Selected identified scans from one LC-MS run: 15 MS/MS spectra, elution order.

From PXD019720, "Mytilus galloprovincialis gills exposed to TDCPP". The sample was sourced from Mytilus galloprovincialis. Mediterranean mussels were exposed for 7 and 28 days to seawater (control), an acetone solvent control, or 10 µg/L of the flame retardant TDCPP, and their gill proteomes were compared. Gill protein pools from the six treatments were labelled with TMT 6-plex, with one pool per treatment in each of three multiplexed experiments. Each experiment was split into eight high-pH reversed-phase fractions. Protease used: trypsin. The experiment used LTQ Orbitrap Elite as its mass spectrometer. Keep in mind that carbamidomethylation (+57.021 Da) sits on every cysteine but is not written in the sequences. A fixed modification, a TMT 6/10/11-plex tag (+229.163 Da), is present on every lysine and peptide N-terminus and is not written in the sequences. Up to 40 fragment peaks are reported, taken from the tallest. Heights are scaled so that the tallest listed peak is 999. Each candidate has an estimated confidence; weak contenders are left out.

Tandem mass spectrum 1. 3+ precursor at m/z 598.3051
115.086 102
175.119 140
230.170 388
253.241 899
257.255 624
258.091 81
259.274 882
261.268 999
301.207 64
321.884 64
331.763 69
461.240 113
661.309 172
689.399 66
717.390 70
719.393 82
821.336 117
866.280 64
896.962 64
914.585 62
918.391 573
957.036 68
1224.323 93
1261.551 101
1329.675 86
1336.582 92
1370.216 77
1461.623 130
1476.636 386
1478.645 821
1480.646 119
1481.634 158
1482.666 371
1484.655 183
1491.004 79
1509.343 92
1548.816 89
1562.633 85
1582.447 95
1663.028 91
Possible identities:
* ACGKPCPQTCR [0.90]
Fragment annotation: 175.119 [y1], 661.309 [y5], 821.336 [y6], 918.391 [y7], 301.207 [b1], 461.240 [b2], 230.170 [intact tag]

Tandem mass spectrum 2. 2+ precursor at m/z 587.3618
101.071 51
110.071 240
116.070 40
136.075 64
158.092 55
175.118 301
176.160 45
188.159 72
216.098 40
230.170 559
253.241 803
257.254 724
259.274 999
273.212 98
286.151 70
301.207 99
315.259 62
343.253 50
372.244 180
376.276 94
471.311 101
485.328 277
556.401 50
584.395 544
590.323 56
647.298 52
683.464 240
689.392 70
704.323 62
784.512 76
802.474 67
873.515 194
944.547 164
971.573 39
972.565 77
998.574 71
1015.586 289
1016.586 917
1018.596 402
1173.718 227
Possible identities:
* AALVVTSQR [0.99]
Fragment annotation: 175.118 [y1], 590.323 [y5], 689.392 [y6], 802.474 [y7], 873.515 [y8], 301.207 [b1], 372.244 [b2], 485.328 [b3], 584.395 [b4], 683.464 [b5], 784.512 [b6], 158.092 [y1-NH3], 286.151 [y2-NH3], 273.212 [a1], 556.401 [a4], 1173.718 [precursor], 101.071 [immonium Q], 230.170 [intact tag]

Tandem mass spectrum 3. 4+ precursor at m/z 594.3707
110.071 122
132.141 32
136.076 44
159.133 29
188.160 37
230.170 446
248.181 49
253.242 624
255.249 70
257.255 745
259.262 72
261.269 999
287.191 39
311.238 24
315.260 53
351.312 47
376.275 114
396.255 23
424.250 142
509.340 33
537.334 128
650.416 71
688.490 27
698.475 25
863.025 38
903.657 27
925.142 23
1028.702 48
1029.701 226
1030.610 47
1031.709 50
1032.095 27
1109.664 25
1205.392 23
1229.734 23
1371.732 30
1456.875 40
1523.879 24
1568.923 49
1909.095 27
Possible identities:
* GHILYNKEDIKK [0.90]
Fragment annotation: 376.275 [y1], 863.025 [y8 2+], 287.191 [b1], 424.250 [b2], 537.334 [b3], 650.416 [b4], 396.255 [a2], 509.340 [a3], 110.071 [immonium H], 136.076 [immonium Y], 230.170 [intact tag]

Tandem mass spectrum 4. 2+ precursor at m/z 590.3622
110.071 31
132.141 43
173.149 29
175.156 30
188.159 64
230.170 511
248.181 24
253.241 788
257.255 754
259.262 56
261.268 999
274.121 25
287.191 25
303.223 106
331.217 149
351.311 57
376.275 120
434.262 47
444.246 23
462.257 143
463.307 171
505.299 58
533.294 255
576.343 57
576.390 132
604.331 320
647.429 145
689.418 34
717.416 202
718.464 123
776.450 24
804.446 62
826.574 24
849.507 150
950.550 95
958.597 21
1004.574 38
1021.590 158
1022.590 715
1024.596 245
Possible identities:
* TMAALSK [0.99]
Fragment annotation: 376.275 [y1], 463.307 [y2], 576.390 [y3], 647.429 [y4], 718.464 [y5], 849.507 [y6], 331.217 [b1], 462.257 [b2], 533.294 [b3], 604.331 [b4], 717.416 [b5], 804.446 [b6], 444.246 [b2-H2O], 303.223 [a1], 434.262 [a2], 505.299 [a3], 689.418 [a5], 776.450 [a6], 274.121 [int MAA], 230.170 [intact tag]

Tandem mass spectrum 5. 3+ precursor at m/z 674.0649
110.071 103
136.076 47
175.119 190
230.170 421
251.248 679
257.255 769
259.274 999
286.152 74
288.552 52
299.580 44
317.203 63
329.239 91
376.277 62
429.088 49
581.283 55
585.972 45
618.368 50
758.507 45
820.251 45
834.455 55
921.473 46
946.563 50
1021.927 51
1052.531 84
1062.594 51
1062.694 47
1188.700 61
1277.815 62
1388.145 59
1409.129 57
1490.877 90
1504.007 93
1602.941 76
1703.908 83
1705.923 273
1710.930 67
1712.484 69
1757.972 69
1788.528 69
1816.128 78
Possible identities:
* STLSESSNKILVQR [0.90]
Fragment annotation: 175.119 [y1], 1602.941 [y12], 317.203 [b1], 618.368 [b4], 921.473 [b7], 286.152 [y2-NH3], 230.170 [intact tag]

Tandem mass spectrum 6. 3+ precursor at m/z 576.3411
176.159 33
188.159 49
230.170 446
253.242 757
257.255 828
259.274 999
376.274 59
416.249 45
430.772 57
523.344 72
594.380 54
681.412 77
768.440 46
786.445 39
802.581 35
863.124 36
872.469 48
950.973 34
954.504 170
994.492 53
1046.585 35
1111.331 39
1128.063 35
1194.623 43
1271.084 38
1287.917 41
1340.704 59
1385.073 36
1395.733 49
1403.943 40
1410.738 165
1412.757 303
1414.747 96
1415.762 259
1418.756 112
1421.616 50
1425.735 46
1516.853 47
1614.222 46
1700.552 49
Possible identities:
* WKGESSAFK [0.90]
Fragment annotation: 376.274 [y1], 523.344 [y2], 594.380 [y3], 681.412 [y4], 768.440 [y5], 954.504 [y7], 416.249 [b1], 230.170 [intact tag]

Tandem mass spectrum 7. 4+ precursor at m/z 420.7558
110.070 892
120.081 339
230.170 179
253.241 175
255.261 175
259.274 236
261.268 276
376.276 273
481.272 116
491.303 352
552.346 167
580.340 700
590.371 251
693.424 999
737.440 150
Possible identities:
* HGGVLHLFVDK [0.99]
Fragment annotation: 376.276 [y1], 491.303 [y2], 590.371 [y3], 737.440 [y4], 481.272 [b3], 580.340 [b4], 693.424 [b5], 552.346 [a4], 110.070 [immonium H], 120.081 [immonium F], 230.170 [intact tag]

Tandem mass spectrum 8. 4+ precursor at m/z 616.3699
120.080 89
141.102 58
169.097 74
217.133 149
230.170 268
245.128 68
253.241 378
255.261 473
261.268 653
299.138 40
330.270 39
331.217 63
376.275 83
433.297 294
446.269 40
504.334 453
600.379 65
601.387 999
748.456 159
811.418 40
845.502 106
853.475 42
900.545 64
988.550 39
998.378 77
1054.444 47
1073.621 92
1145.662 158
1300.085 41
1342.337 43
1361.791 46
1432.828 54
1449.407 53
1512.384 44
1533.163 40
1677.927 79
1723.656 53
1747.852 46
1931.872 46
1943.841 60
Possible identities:
* KNEKDPFAPFPAGK [0.90]
Fragment annotation: 376.275 [y1], 433.297 [y2], 504.334 [y3], 601.387 [y4], 748.456 [y5], 845.502 [y6], 120.080 [immonium F], 230.170 [intact tag]

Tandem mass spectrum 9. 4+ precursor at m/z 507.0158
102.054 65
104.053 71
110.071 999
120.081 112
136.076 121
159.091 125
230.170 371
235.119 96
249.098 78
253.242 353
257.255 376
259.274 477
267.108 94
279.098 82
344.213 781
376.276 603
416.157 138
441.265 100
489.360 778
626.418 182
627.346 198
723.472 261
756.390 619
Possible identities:
* NPWEHYDMPHLK [0.99]
Fragment annotation: 376.276 [y1], 489.360 [y2], 626.418 [y3], 723.472 [y4], 344.213 [b1], 441.265 [b2], 627.346 [b3], 756.390 [b4], 235.119 [int PH], 249.098 [int EH-H2O], 267.108 [int EH], 279.098 [int YD], 416.157 [int HYD], 102.054 [immonium E], 104.053 [immonium M], 110.071 [immonium H], 136.076 [immonium Y], 159.091 [immonium W], 230.170 [intact tag]

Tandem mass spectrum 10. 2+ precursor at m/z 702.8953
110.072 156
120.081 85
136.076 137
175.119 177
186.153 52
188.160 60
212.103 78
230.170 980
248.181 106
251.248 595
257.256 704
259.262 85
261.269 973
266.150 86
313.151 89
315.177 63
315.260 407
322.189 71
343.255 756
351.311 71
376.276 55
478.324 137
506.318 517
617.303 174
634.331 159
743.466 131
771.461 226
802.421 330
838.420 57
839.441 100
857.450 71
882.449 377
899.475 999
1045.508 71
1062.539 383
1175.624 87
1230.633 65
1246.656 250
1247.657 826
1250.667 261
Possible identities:
* LYPPAPNTFR [0.99]
Fragment annotation: 175.119 [y1], 322.189 [y2], 634.331 [y5], 802.421 [y7], 899.475 [y8], 1062.539 [y9], 343.255 [b1], 506.318 [b2], 771.461 [b5], 617.303 [y5-NH3], 882.449 [y8-NH3], 1045.508 [y9-NH3], 315.260 [a1], 478.324 [a2], 743.466 [a5], 212.103 [int PN], 266.150 [int PPA], 313.151 [int PNT], 120.081 [immonium F], 136.076 [immonium Y], 230.170 [intact tag]

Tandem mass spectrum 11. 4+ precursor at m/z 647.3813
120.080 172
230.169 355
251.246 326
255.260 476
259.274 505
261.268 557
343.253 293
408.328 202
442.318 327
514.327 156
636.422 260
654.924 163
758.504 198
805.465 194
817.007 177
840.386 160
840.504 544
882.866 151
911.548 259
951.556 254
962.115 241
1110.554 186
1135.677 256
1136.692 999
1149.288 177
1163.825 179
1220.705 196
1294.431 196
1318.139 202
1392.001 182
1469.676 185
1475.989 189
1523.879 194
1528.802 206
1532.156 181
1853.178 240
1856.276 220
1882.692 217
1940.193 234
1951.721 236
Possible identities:
* LVINGNAITVFGERDPTAIK [0.90]
Fragment annotation: 758.504 [y5], 343.253 [b1], 442.318 [b2], 840.504 [b6], 911.548 [b7], 120.080 [immonium F], 230.169 [intact tag]

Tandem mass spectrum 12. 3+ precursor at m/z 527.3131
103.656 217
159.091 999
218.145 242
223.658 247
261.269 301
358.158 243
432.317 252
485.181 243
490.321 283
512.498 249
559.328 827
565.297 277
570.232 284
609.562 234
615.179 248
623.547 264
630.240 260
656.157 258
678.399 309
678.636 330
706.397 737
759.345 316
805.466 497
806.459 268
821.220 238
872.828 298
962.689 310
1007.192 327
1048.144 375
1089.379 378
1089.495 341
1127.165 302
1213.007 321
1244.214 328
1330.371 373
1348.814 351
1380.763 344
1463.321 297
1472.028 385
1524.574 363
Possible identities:
* SELFVWVGGK [0.90]
Fragment annotation: 490.321 [y3], 559.328 [b3], 706.397 [b4], 805.466 [b5], 678.399 [a4], 159.091 [immonium W]

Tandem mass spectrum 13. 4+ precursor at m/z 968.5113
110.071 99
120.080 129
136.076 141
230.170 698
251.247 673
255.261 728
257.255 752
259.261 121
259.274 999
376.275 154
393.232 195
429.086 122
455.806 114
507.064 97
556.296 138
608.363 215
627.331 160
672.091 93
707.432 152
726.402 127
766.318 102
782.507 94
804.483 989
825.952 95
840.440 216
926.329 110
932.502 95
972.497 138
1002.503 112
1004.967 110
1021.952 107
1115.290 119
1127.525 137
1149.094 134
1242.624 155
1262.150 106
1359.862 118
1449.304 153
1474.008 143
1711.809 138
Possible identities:
* YYAVNFPLRDGIDDDSYESIFKPVMTK [0.90]
Fragment annotation: 376.275 [y1], 608.363 [y3], 707.432 [y4], 804.483 [y5], 393.232 [b1], 556.296 [b2], 627.331 [b3], 726.402 [b4], 840.440 [b5], 120.080 [immonium F], 136.076 [immonium Y], 230.170 [intact tag]

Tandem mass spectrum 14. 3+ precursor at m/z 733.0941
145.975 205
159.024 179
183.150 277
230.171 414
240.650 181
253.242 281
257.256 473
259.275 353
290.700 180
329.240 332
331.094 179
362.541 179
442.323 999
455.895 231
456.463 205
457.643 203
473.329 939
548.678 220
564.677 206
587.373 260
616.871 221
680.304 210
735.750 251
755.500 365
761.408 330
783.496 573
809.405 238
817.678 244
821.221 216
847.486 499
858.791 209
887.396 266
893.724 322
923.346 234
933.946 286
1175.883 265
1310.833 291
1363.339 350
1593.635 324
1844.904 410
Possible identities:
* VLPPFIPIEDPYNPK [0.90]
Fragment annotation: 473.329 [y2], 587.373 [y3], 847.486 [y5], 329.240 [b1], 442.323 [b2], 783.496 [b5], 755.500 [a5], 230.171 [intact tag]

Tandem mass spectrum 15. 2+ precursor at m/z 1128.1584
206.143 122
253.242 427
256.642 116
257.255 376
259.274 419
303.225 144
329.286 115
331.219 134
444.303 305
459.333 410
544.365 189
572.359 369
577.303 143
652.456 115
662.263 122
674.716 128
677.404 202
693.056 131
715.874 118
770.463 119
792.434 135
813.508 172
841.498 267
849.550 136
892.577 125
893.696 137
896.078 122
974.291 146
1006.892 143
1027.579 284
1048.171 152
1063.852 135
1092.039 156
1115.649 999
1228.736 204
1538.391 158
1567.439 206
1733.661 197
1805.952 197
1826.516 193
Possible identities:
* TLQPTAWIPLIDATEK [0.99]
Fragment annotation: 677.404 [y4], 792.434 [y5], 1115.649 [y8], 1228.736 [y9], 331.219 [b1], 444.303 [b2], 572.359 [b3], 770.463 [b5], 841.498 [b6], 1027.579 [b7], 303.225 [a1], 544.365 [a3], 813.508 [a6]